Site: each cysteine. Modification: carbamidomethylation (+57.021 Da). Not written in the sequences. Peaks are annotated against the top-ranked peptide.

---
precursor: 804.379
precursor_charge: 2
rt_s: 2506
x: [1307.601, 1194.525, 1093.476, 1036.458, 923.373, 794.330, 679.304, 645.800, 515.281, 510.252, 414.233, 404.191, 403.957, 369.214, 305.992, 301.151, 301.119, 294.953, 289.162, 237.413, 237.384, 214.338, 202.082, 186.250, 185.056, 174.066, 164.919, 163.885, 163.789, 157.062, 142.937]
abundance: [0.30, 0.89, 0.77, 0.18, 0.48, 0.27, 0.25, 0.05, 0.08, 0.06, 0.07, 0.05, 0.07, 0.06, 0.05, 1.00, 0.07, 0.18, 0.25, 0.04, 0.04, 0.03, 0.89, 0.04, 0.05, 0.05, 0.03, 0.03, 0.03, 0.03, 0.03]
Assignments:
ion	m/z
b3	301.151
b2	202.082
y11	1194.525
y10	1093.476
y8	923.373
y12	1307.601
y7	794.330
y2	289.162
y6	679.304
y9	1036.458
b5	515.281
b4	414.233
b2-NH3	185.056
y12-NH3^2	645.800
y3	404.191
Call: SNVLTGLQ(deam)DSSTDNR (0.99)
Modifications: deamidation on Q8; Formula: C63H106N20O29; Monoisotopic mass: 1606.7435 Da; Matched intensity: 87%; From protein: E3 SUMO-protein ligase CBX4 (CBX4, O00257); Residues: 90-104; Protein's organism: Homo sapiens; Order not fixed by the main ion series: S1-N2, S10-T12, N14-R15

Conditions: Origin (species): Homo sapiens. Digested with trypsin. Fragmented by HCD.